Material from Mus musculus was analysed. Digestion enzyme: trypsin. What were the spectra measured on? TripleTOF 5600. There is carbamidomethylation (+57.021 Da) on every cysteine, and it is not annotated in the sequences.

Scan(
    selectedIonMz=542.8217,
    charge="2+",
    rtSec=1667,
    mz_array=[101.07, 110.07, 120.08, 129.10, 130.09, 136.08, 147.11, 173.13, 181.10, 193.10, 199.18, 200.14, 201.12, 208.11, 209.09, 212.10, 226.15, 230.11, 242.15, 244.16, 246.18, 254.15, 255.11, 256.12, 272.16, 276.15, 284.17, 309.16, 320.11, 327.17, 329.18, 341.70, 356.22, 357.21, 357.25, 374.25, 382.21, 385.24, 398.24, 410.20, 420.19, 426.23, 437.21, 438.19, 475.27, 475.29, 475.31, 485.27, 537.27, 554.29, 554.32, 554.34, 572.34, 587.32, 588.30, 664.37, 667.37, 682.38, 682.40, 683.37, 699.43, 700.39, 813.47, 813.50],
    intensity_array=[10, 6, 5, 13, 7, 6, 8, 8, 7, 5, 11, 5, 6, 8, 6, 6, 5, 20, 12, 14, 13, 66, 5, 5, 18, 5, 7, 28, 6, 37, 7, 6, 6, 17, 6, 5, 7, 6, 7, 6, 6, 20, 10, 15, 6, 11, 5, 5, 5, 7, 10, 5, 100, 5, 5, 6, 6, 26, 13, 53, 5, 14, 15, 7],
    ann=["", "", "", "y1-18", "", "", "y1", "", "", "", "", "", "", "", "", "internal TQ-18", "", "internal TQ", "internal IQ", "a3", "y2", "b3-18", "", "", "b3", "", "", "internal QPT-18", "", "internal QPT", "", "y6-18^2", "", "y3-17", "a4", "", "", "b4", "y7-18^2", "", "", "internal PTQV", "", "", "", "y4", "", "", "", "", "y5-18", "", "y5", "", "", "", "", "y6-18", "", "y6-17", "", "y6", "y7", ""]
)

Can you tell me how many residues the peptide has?
Peptide length = 10 residues.

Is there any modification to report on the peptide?
No, none to report.

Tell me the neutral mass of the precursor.
1083.629 Da, obtained as 2 × (m/z − 1.00728).

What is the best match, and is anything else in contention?
ASLIQPTQVK (99%)

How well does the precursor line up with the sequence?
The calculated m/z is 542.8217, so the error is 0.0 ppm.

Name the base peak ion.
Ion: y5. m/z: 572.34. Corresponds to the last 5 residues (PTQVK), charge 1+.